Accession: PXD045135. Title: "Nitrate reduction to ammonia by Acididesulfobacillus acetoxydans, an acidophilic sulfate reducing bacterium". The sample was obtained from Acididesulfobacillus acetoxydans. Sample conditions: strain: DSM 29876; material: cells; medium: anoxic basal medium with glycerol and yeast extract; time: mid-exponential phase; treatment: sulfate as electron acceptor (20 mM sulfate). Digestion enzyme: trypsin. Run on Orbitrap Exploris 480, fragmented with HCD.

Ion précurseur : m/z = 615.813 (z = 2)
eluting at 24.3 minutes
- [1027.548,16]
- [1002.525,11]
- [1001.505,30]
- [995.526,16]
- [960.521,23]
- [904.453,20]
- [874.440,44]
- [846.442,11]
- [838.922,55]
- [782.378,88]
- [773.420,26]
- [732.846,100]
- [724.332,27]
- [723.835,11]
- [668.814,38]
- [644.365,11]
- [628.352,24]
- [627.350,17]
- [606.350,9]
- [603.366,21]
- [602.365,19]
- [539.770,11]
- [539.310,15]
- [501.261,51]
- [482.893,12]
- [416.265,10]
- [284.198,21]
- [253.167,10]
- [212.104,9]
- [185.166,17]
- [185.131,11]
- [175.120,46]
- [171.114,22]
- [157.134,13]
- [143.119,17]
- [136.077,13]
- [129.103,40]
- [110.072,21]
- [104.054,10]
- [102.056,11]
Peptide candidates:
1. ASAPMEEVLAGR (very high)
Theoretical neutral mass: 1229.6074 Da
Explained intensity: 27%
Bonds covered: 6 of 11
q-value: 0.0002
Taxon: Acididesulfobacillus acetoxydans
Measured neutral mass: 1229.611 Da
Residues the ladder does not order: A1-A3, E7-V8, L9-G11
Marked peaks:
  102.056 immonium E
  104.054 immonium M
  175.120 y1+
  212.104 b3-H2O+
  284.198 internal VLA
  416.265 y4+
  501.261 y9++
  627.350 y6-NH3+
  644.365 y6+
  773.420 y7+
  904.453 y8+
  1001.505 y9+